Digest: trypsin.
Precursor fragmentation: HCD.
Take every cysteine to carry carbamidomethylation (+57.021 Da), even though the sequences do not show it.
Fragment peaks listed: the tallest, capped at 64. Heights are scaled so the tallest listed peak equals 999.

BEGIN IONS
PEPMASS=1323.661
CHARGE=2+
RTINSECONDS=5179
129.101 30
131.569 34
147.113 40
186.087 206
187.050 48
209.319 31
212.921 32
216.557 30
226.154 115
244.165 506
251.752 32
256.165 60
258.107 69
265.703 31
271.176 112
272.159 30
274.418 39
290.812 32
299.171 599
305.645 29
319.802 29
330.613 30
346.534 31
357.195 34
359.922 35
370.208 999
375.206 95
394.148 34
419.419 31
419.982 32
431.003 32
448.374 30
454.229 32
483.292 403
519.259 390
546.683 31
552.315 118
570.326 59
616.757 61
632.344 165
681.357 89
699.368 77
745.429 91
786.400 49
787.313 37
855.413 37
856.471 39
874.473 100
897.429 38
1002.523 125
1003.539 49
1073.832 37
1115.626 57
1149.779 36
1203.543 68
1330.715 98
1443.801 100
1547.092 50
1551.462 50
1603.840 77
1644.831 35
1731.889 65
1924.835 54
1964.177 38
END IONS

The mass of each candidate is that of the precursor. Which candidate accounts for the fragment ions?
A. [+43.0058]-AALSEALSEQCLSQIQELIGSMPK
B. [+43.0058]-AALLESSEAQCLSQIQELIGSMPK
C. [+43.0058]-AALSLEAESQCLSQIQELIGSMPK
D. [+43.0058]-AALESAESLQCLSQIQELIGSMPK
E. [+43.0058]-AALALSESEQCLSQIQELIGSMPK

Candidate E. b and y ions that find a matching peak: 18 for A, 16 for B, 17 for C, 16 for D and 21 for E.

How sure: near certain, 99%
Marked peaks: y_1+ +K 147.113, y_2+ +P 244.165, y_3+ +M 375.206, y_5+ +GS 519.259, y_6+ +I 632.344, y_7+ +L 745.429, y_8+ +E 874.473, y_9+ +Q 1002.523, y_10+ +I 1115.626, y_12+ +SQ 1330.715, y_13+ +L 1443.801, y_14+ +C 1603.840, y_15+ +Q 1731.889, b_2+ +[+43.0058]-AA 186.087, b_3+ +L 299.171, b_4+ +A 370.208, b_5+ +L 483.292, b_6+ +S 570.326, b_7+ +E 699.368, b_8+ +S 786.400, b_11+ +EQC 1203.543, y_1-H2O+ 129.101, y_2-H2O+ 226.154, y_3-H2O+ 357.195, y_8-H2O+ 856.471, b_6-H2O+ 552.315, b_7-H2O+ 681.357, b_9-H2O+ 897.429, a_3+ 271.176, int. ALA 256.165, int. EQ 258.107, int. ALS 272.159